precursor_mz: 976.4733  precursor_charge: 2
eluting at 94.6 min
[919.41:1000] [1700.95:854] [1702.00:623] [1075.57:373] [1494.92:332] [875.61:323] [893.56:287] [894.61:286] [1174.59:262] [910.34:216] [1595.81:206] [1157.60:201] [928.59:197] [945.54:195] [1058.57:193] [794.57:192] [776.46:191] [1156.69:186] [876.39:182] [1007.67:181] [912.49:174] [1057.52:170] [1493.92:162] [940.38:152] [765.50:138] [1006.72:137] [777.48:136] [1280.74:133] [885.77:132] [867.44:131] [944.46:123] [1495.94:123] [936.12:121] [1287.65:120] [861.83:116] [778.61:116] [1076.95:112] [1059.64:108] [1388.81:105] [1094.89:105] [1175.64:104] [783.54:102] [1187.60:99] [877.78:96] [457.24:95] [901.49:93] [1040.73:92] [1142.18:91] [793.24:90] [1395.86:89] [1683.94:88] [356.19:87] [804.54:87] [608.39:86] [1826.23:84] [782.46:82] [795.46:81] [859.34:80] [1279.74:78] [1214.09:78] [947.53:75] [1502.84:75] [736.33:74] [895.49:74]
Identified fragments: 765.50 y6+ | 782.46 b13++ | 875.61 b14++ | 912.49 y7+ | 919.41 b15++ | 1057.52 y8-H2O+ | 1058.57 y8-NH3+ | 1059.64 y8-NH3+ 13C | 1075.57 y8+ | 1157.60 y9-NH3+ | 1174.59 y9+ | 1175.64 y9+ 13C | 1187.60 b10+ | 1287.65 y10+ | 1388.81 y11+ | 1502.84 y12+ | 1700.95 y14+ | 1702.00 y14+ 13C
Sequence: HNPTNTIVYFGRYWSP
Estimated probability: 99%
Modifications: none
Bond coverage: 11 of 15
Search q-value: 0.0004

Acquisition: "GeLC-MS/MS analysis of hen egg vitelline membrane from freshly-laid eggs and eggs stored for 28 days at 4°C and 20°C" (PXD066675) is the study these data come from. The sample was obtained from Gallus gallus. Sample conditions: strain: Lohmann Tradition laying hens; material: egg vitelline membrane; time: 0 days (freshly laid); treatment: none (freshly laid). The enzyme used for digestion was trypsin. Run on LTQ Orbitrap Velos. Fragments were measured at unit resolution, so match them within 0.5 m/z.